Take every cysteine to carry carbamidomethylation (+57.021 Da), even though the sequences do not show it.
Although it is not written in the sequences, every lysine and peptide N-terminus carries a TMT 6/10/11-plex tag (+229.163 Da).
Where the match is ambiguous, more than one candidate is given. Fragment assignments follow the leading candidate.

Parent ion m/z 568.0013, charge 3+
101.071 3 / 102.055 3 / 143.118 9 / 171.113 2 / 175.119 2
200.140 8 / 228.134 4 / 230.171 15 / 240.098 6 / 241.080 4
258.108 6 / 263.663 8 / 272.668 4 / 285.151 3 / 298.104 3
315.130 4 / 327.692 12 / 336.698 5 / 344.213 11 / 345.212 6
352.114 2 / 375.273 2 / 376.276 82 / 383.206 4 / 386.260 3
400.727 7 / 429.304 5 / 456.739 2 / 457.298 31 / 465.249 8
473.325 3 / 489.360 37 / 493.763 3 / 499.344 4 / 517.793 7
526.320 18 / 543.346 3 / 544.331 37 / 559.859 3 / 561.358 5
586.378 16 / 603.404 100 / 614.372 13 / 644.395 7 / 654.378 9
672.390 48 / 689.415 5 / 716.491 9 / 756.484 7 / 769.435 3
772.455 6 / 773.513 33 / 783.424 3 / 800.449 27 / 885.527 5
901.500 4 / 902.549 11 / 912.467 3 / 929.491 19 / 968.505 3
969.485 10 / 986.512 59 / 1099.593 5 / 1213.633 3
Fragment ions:
376.276,y1
489.360,y2
603.404,y3
716.491,y4
773.513,y5
902.549,y6
344.213,b1
457.298,b2
544.331,b3
672.390,b4
800.449,b5
929.491,b6
986.512,b7
1099.593,b8
1213.633,b9
586.378,y3-NH3
756.484,y5-NH3
885.527,y6-NH3
526.320,b3-H2O
654.378,b4-H2O
783.424,b5-NH3
912.467,b6-NH3
968.505,b7-H2O
969.485,b7-NH3
429.304,a2
644.395,a4
772.455,a5
901.500,a6
143.118,internal-GI-CO
171.113,internal-GI
200.140,internal-IN-CO
228.134,internal-IN
240.098,internal-QE-H2O
258.108,internal-QE
315.130,internal-QEG
101.071,imm(Q)
102.055,imm(E)
230.171,whole tag
Top hit: NLSQQEGINIK, 0.99
PTMs: only the fixed ones
Formula: C68[13C]8H130N18[15N]2O23
Calculated mass: 1700.9827 Da
Explained intensity: 84%
Backbone bonds with an ion: 10 of 10
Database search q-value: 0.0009
Source protein: Kinesin associated protein (KAP, Q5G8B9)
Residues: 564-574
Neutral mass: 1700.982 Da
Order not shown by the fragments: none

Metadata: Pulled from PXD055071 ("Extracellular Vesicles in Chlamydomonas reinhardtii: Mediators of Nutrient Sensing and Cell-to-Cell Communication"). The sample under study is from Chlamydomonas reinhardtii. The sample: material: extracellular vesicles from culture medium. Proteolysis was carried out with trypsin. The peptide ions were fragmented by HCD; the mass spectrometer was Orbitrap Fusion.